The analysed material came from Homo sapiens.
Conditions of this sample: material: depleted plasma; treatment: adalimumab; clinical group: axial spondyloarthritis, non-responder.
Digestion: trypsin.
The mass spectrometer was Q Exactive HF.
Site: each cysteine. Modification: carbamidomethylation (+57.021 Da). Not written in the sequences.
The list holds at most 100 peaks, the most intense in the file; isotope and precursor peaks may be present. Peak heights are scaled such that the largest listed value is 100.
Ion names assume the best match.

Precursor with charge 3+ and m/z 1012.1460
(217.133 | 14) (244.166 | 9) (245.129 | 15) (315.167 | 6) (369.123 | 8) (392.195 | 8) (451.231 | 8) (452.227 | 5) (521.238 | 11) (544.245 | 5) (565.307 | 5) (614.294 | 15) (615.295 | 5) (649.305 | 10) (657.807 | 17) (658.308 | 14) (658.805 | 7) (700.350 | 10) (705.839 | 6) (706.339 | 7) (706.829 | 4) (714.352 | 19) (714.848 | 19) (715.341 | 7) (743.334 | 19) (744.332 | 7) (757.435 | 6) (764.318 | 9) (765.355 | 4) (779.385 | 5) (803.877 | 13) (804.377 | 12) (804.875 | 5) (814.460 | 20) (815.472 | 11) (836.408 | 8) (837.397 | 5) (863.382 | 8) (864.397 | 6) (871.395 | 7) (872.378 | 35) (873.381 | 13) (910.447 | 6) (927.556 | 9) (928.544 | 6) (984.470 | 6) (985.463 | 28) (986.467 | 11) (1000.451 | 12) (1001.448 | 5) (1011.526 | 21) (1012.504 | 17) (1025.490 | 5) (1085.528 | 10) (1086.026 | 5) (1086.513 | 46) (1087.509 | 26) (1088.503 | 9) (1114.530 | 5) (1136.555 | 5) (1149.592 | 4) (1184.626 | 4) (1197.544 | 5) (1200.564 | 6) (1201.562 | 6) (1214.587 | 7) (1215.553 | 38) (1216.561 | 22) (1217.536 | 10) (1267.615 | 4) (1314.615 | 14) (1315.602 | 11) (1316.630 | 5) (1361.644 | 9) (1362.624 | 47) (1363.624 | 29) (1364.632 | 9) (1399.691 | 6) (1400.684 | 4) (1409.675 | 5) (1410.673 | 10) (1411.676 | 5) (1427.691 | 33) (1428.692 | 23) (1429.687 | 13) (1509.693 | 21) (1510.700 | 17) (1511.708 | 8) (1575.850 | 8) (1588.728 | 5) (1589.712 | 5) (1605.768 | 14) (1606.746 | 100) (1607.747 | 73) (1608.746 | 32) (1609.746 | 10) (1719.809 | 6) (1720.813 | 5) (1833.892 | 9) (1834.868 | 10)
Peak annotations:
* 451.231 = y3
* 614.294 = y4
* 743.334 = y5
* 872.378 = y6
* 985.463 = y7
* 1086.513 = y8
* 1215.553 = y9
* 1362.624 = y10
* 1509.693 = y11
* 1606.746 = y12
* 803.877 = y12++
* 1719.809 = y13
* 1833.892 = y14
* 521.238 = b4
* 764.318 = b6
* 863.382 = b7
* 1000.451 = b8
* 544.245 = b9++
* 1200.564 = b10
* 1314.615 = b11
* 657.807 = b11++
* 1427.691 = b12
* 714.352 = b12++
* 836.408 = b14++
* 1197.544 = y9-H2O
* 1588.728 = y12-H2O
* 1589.712 = y12-NH3
* 1409.675 = b12-H2O
* 1410.673 = b12-NH3
* 705.839 = b12-NH3++
* 1399.691 = a12
* 217.133 = PF-CO internal
* 245.129 = PF internal
* 315.167 = SIN internal
* 392.195 = PFF internal
* 452.227 = HSIN internal
* 615.295 = y4 iso1
* 658.308 = b11++ iso1
* 658.805 = b11++ iso2
* 706.339 = b12-NH3++ iso1
* 714.848 = b12++ iso1
* 744.332 = y5 iso1
* 804.377 = y12++ iso1
* 804.875 = y12++ iso2
* 873.381 = y6 iso1
* 986.467 = y7 iso1
* 1001.448 = b8 iso1
* 1087.509 = y8 iso1
* 1201.562 = b10 iso1
* 1216.561 = y9 iso1
* 1363.624 = y10 iso1
* 1364.632 = y10 iso2
* 1400.684 = a12 iso1
* 1411.676 = b12-NH3 iso1
* 1428.692 = b12 iso1
* 1429.687 = b12 iso2
* 1510.700 = y11 iso1
* 1511.708 = y11 iso2
* 1607.747 = y12 iso1
* 1608.746 = y12 iso2
* 1609.746 = y12 iso3
* 1720.813 = y13 iso1
Peptide: YDKNQDVHSINLPFFETLQ[Deamidated]EYFER as its M+1 isotope
Estimated probability: 0.90
Species: Homo sapiens; Order taken from the database: Y1-N4, Q5-D6, F22-R24